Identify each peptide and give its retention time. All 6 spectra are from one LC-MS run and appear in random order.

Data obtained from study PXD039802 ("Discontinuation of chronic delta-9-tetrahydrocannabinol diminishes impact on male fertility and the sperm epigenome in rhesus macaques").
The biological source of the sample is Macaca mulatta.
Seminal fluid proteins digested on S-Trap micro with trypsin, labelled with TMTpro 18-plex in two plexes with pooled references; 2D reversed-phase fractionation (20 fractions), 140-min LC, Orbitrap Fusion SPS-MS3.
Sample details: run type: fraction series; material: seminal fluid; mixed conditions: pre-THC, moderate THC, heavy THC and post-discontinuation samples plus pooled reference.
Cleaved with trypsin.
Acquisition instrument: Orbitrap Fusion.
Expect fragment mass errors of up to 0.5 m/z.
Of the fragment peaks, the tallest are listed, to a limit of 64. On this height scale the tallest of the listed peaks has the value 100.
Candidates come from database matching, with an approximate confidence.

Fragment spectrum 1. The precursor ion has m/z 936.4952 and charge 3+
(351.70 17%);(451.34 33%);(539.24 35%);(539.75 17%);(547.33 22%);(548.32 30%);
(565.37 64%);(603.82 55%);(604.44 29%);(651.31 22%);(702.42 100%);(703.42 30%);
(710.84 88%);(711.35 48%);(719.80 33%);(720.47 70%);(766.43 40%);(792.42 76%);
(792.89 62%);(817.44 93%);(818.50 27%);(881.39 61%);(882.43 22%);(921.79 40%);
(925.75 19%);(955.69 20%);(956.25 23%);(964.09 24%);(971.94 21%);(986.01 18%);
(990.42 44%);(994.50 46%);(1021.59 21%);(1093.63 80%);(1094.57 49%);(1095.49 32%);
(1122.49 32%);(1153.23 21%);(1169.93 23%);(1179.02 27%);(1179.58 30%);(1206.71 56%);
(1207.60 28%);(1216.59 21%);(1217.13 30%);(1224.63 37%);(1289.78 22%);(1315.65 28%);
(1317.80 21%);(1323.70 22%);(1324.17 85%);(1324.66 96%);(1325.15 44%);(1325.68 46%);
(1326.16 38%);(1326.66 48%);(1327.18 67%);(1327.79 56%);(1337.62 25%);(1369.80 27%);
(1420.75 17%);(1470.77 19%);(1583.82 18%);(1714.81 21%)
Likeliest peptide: [+304.2071]-AGAFDDLTELTYLYLDHNK[+304.2071]
Confidence: confident
Fragment assignments:
(351.70 17%) [y3^2];(451.34 33%) [y1];(539.24 35%) [?];(539.75 17%) [?];(547.33 22%) [y2-H2O or y6^2];(548.32 30%) [y2-NH3 or b8^2];
(565.37 64%) [y2];(603.82 55%) [b9-H2O^2 or y7^2];(604.44 29%) [?];(651.31 22%) [b4];(702.42 100%) [y3];(703.42 30%) [y3+i];
(710.84 88%) [b11-H2O^2];(711.35 48%) [?];(719.80 33%) [b11^2 or y15^3];(720.47 70%) [?];(766.43 40%) [b5];(792.42 76%) [?];
(792.89 62%) [?];(817.44 93%) [y4];(818.50 27%) [y4+i];(881.39 61%) [b6];(882.43 22%) [b6+i];(921.79 40%) [?];
(925.75 19%) [?];(955.69 20%) [?];(956.25 23%) [?];(964.09 24%) [y13^2];(971.94 21%) [?];(986.01 18%) [?];
(990.42 44%) [?];(994.50 46%) [b7];(1021.59 21%) [y14^2];(1093.63 80%) [y6];(1094.57 49%) [y6+i];(1095.49 32%) [?];
(1122.49 32%) [b17^2];(1153.23 21%) [?];(1169.93 23%) [?];(1179.02 27%) [b18^2 or y17-H2O^2];(1179.58 30%) [?];(1206.71 56%) [y7];
(1207.60 28%) [y7+i];(1216.59 21%) [y18^2];(1217.13 30%) [?];(1224.63 37%) [b9];(1289.78 22%) [?];(1315.65 28%) [?];
(1317.80 21%) [?];(1323.70 22%) [?];(1324.17 85%) [?];(1324.66 96%) [?];(1325.15 44%) [?];(1325.68 46%) [?];
(1326.16 38%) [?];(1326.66 48%) [?];(1327.18 67%) [?];(1327.79 56%) [?];(1337.62 25%) [b10];(1369.80 27%) [y8];
(1420.75 17%) [b11-H2O];(1470.77 19%) [y9];(1583.82 18%) [y10 or b12-H2O];(1714.81 21%) [b13]
Eluted at 117.0 min

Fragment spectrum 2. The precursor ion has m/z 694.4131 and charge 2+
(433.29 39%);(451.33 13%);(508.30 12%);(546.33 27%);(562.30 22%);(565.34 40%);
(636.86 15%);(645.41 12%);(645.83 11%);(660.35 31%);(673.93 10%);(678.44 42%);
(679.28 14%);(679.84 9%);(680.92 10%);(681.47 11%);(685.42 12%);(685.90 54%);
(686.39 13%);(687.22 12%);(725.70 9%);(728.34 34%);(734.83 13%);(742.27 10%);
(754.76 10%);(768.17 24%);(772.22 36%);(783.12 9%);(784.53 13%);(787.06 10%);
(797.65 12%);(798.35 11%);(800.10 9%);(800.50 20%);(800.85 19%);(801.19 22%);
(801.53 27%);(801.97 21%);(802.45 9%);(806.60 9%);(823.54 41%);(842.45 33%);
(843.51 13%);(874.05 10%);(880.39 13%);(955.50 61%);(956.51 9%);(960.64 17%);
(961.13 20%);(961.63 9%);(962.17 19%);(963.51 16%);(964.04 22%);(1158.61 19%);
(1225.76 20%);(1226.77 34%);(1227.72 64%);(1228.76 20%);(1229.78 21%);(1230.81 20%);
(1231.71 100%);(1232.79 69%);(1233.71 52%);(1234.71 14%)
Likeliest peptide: [+304.2071]-QLNYGGK[+304.2071]
Confidence: confident
Fragment assignments:
(433.29 39%) [b1];(451.33 13%) [y1];(508.30 12%) [y2];(546.33 27%) [b2];(562.30 22%) [?];(565.34 40%) [y3];
(636.86 15%) [?];(645.41 12%) [?];(645.83 11%) [?];(660.35 31%) [b3];(673.93 10%) [?];(678.44 42%) [?];
(679.28 14%) [?];(679.84 9%) [?];(680.92 10%) [?];(681.47 11%) [?];(685.42 12%) [precursor-H2O^2];(685.90 54%) [?];
(686.39 13%) [?];(687.22 12%) [?];(725.70 9%) [?];(728.34 34%) [y4];(734.83 13%) [?];(742.27 10%) [?];
(754.76 10%) [?];(768.17 24%) [?];(772.22 36%) [?];(783.12 9%) [?];(784.53 13%) [?];(787.06 10%) [?];
(797.65 12%) [?];(798.35 11%) [?];(800.10 9%) [?];(800.50 20%) [?];(800.85 19%) [?];(801.19 22%) [?];
(801.53 27%) [?];(801.97 21%) [?];(802.45 9%) [?];(806.60 9%) [?];(823.54 41%) [b4];(842.45 33%) [y5];
(843.51 13%) [y5+i];(874.05 10%) [?];(880.39 13%) [b5];(955.50 61%) [y6];(956.51 9%) [y6+i];(960.64 17%) [?];
(961.13 20%) [?];(961.63 9%) [?];(962.17 19%) [?];(963.51 16%) [?];(964.04 22%) [?];(1158.61 19%) [?];
(1225.76 20%) [?];(1226.77 34%) [?];(1227.72 64%) [?];(1228.76 20%) [?];(1229.78 21%) [?];(1230.81 20%) [?];
(1231.71 100%) [?];(1232.79 69%) [?];(1233.71 52%) [?];(1234.71 14%) [?]
Eluted at 50.4 min

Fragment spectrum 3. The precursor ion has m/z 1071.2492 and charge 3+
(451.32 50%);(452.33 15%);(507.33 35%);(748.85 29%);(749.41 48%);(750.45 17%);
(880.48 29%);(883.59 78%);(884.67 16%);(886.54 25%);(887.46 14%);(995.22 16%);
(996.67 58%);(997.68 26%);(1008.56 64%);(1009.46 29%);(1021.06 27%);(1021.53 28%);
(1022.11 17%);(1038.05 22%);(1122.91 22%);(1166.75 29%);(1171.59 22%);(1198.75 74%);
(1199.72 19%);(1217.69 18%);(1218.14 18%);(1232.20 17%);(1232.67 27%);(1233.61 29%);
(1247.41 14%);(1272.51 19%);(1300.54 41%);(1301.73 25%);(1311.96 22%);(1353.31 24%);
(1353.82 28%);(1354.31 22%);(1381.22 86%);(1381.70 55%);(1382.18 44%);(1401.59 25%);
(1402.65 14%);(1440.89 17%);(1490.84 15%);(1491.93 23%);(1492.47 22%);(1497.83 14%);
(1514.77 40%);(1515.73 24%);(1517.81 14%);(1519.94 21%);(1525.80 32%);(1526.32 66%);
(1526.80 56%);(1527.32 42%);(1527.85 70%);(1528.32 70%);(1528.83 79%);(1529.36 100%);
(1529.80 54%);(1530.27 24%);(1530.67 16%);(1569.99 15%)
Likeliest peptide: [+304.2071]-SDLEMQYETLQEELMALK[+304.2071]K[+304.2071]
Confidence: confident
Fragment assignments:
(451.32 50%) [y1];(452.33 15%) [y1+i];(507.33 35%) [b2];(748.85 29%) [b10-H2O^2];(749.41 48%) [b4];(750.45 17%) [b4+i];
(880.48 29%) [b5];(883.59 78%) [y2];(884.67 16%) [y2+i];(886.54 25%) [b12^2];(887.46 14%) [?];(995.22 16%) [?];
(996.67 58%) [y3];(997.68 26%) [y3+i];(1008.56 64%) [b6];(1009.46 29%) [b6+i];(1021.06 27%) [?];(1021.53 28%) [y12^2];
(1022.11 17%) [?];(1038.05 22%) [?];(1122.91 22%) [?];(1166.75 29%) [y14^2];(1171.59 22%) [b7];(1198.75 74%) [y5];
(1199.72 19%) [y5+i];(1217.69 18%) [?];(1218.14 18%) [?];(1232.20 17%) [?];(1232.67 27%) [y15^2];(1233.61 29%) [?];
(1247.41 14%) [?];(1272.51 19%) [?];(1300.54 41%) [b8];(1301.73 25%) [b8+i];(1311.96 22%) [y6];(1353.31 24%) [y17^2];
(1353.82 28%) [?];(1354.31 22%) [?];(1381.22 86%) [b18^2];(1381.70 55%) [?];(1382.18 44%) [?];(1401.59 25%) [b9];
(1402.65 14%) [b9+i];(1440.89 17%) [y7];(1490.84 15%) [?];(1491.93 23%) [?];(1492.47 22%) [?];(1497.83 14%) [?];
(1514.77 40%) [b10];(1515.73 24%) [b10+i];(1517.81 14%) [?];(1519.94 21%) [?];(1525.80 32%) [?];(1526.32 66%) [?];
(1526.80 56%) [?];(1527.32 42%) [?];(1527.85 70%) [?];(1528.32 70%) [?];(1528.83 79%) [?];(1529.36 100%) [?];
(1529.80 54%) [?];(1530.27 24%) [?];(1530.67 16%) [?];(1569.99 15%) [y8]
Eluted at 114.5 min

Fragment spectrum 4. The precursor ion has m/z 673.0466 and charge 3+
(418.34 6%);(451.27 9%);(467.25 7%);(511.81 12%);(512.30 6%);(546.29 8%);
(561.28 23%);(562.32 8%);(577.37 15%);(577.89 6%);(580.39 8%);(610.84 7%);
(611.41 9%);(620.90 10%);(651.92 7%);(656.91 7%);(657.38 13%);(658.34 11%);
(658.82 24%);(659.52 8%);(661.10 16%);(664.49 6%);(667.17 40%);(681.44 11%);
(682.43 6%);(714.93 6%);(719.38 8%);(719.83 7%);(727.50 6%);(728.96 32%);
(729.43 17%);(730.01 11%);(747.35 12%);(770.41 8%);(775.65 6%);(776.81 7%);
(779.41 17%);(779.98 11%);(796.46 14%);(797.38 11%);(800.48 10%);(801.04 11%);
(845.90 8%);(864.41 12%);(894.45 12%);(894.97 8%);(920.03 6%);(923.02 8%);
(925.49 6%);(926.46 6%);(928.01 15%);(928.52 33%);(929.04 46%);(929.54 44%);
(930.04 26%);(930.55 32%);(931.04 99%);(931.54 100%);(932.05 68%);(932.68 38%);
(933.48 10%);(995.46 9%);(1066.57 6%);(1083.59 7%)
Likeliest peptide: [+304.2071]-LK[+304.2071]TAMSSETPTSR
Confidence: confident
Fragment assignments:
(418.34 6%) [b1];(451.27 9%) [?];(467.25 7%) [?];(511.81 12%) [b4^2];(512.30 6%) [?];(546.29 8%) [?];
(561.28 23%) [y5];(562.32 8%) [y5+i];(577.37 15%) [b5^2];(577.89 6%) [?];(580.39 8%) [?];(610.84 7%) [?];
(611.41 9%) [?];(620.90 10%) [b6^2];(651.92 7%) [?];(656.91 7%) [?];(657.38 13%) [?];(658.34 11%) [?];
(658.82 24%) [?];(659.52 8%) [?];(661.10 16%) [?];(664.49 6%) [b7^2];(667.17 40%) [precursor-H2O^3];(681.44 11%) [?];
(682.43 6%) [?];(714.93 6%) [?];(719.38 8%) [?];(719.83 7%) [?];(727.50 6%) [?];(728.96 32%) [b8^2];
(729.43 17%) [?];(730.01 11%) [?];(747.35 12%) [?];(770.41 8%) [b9-H2O^2];(775.65 6%) [?];(776.81 7%) [?];
(779.41 17%) [b9^2];(779.98 11%) [?];(796.46 14%) [?];(797.38 11%) [?];(800.48 10%) [y12^2];(801.04 11%) [?];
(845.90 8%) [?];(864.41 12%) [y8];(894.45 12%) [?];(894.97 8%) [?];(920.03 6%) [?];(923.02 8%) [?];
(925.49 6%) [?];(926.46 6%) [?];(928.01 15%) [?];(928.52 33%) [?];(929.04 46%) [?];(929.54 44%) [?];
(930.04 26%) [?];(930.55 32%) [?];(931.04 99%) [?];(931.54 100%) [?];(932.05 68%) [?];(932.68 38%) [?];
(933.48 10%) [?];(995.46 9%) [y9];(1066.57 6%) [y10];(1083.59 7%) [?]
Eluted at 51.5 min

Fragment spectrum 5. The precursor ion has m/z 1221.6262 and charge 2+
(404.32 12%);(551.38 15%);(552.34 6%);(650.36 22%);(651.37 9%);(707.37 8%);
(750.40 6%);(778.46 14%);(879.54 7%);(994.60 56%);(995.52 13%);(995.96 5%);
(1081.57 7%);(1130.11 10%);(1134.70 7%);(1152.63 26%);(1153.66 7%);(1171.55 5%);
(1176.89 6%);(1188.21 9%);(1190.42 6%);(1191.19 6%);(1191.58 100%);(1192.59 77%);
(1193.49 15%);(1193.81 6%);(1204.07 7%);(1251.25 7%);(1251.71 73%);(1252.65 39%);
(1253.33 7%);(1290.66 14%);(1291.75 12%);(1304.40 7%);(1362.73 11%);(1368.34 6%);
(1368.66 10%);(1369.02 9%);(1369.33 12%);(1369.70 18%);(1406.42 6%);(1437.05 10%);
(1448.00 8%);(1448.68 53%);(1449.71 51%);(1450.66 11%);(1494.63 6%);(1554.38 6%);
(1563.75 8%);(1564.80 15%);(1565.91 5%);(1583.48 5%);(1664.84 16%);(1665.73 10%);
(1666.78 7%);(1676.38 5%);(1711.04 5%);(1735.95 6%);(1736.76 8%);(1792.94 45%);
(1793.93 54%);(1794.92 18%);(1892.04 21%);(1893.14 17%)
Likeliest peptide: [+304.2071]-VFVGATDSAVPC[+57.0215]AMMLELAR
Confidence: confident
Fragment assignments:
(404.32 12%) [b1];(551.38 15%) [b2];(552.34 6%) [b2+i];(650.36 22%) [b3];(651.37 9%) [b3+i];(707.37 8%) [b4];
(750.40 6%) [a5];(778.46 14%) [b5];(879.54 7%) [b6];(994.60 56%) [b7];(995.52 13%) [b7+i];(995.96 5%) [?];
(1081.57 7%) [b8];(1130.11 10%) [?];(1134.70 7%) [b9-H2O];(1152.63 26%) [b9];(1153.66 7%) [b9+i];(1171.55 5%) [?];
(1176.89 6%) [?];(1188.21 9%) [?];(1190.42 6%) [?];(1191.19 6%) [?];(1191.58 100%) [y10];(1192.59 77%) [y10+i];
(1193.49 15%) [?];(1193.81 6%) [?];(1204.07 7%) [?];(1251.25 7%) [?];(1251.71 73%) [b10];(1252.65 39%) [b10+i];
(1253.33 7%) [?];(1290.66 14%) [y11];(1291.75 12%) [y11+i];(1304.40 7%) [?];(1362.73 11%) [?];(1368.34 6%) [?];
(1368.66 10%) [?];(1369.02 9%) [?];(1369.33 12%) [?];(1369.70 18%) [?];(1406.42 6%) [?];(1437.05 10%) [?];
(1448.00 8%) [?];(1448.68 53%) [y13];(1449.71 51%) [y13+i];(1450.66 11%) [?];(1494.63 6%) [?];(1554.38 6%) [?];
(1563.75 8%) [y14];(1564.80 15%) [?];(1565.91 5%) [?];(1583.48 5%) [?];(1664.84 16%) [y15];(1665.73 10%) [y15+i];
(1666.78 7%) [?];(1676.38 5%) [?];(1711.04 5%) [b14];(1735.95 6%) [y16];(1736.76 8%) [y16+i];(1792.94 45%) [y17];
(1793.93 54%) [y17+i];(1794.92 18%) [?];(1892.04 21%) [y18];(1893.14 17%) [y18+i]
Eluted at 113.9 min

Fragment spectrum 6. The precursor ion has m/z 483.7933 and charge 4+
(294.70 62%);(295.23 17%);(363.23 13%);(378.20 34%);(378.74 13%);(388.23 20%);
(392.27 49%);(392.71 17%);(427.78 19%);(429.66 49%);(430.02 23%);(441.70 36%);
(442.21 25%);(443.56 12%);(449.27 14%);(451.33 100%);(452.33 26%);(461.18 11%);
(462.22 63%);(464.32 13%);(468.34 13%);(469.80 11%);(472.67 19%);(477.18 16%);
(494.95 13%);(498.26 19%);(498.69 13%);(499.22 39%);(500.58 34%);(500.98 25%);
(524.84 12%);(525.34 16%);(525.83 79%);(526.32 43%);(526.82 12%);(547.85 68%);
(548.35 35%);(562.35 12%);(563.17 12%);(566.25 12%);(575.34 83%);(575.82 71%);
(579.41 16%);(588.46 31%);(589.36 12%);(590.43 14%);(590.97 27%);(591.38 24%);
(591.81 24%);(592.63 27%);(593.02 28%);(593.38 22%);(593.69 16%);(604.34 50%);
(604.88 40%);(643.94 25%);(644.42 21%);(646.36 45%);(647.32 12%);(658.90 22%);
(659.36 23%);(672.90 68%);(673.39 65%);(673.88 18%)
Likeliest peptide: [+304.2071]-GHFHVIVIHHK[+304.2071]
Confidence: confident
Fragment assignments:
(294.70 62%) [?];(295.23 17%) [?];(363.23 13%) [?];(378.20 34%) [?];(378.74 13%) [?];(388.23 20%) [?];
(392.27 49%) [b4^2];(392.71 17%) [?];(427.78 19%) [?];(429.66 49%) [?];(430.02 23%) [?];(441.70 36%) [b5^2];
(442.21 25%) [?];(443.56 12%) [?];(449.27 14%) [?];(451.33 100%) [y1];(452.33 26%) [y1+i];(461.18 11%) [?];
(462.22 63%) [?];(464.32 13%) [?];(468.34 13%) [?];(469.80 11%) [?];(472.67 19%) [?];(477.18 16%) [?];
(494.95 13%) [?];(498.26 19%) [b6^2];(498.69 13%) [?];(499.22 39%) [b2];(500.58 34%) [?];(500.98 25%) [?];
(524.84 12%) [?];(525.34 16%) [?];(525.83 79%) [y6^2];(526.32 43%) [?];(526.82 12%) [?];(547.85 68%) [b7^2];
(548.35 35%) [?];(562.35 12%) [?];(563.17 12%) [?];(566.25 12%) [?];(575.34 83%) [y7^2];(575.82 71%) [?];
(579.41 16%) [?];(588.46 31%) [y2];(589.36 12%) [y2+i];(590.43 14%) [?];(590.97 27%) [?];(591.38 24%) [?];
(591.81 24%) [?];(592.63 27%) [?];(593.02 28%) [?];(593.38 22%) [?];(593.69 16%) [?];(604.34 50%) [b8^2];
(604.88 40%) [?];(643.94 25%) [y8^2];(644.42 21%) [?];(646.36 45%) [b3];(647.32 12%) [b3+i];(658.90 22%) [?];
(659.36 23%) [?];(672.90 68%) [b9^2];(673.39 65%) [?];(673.88 18%) [?]
Eluted at 44.6 min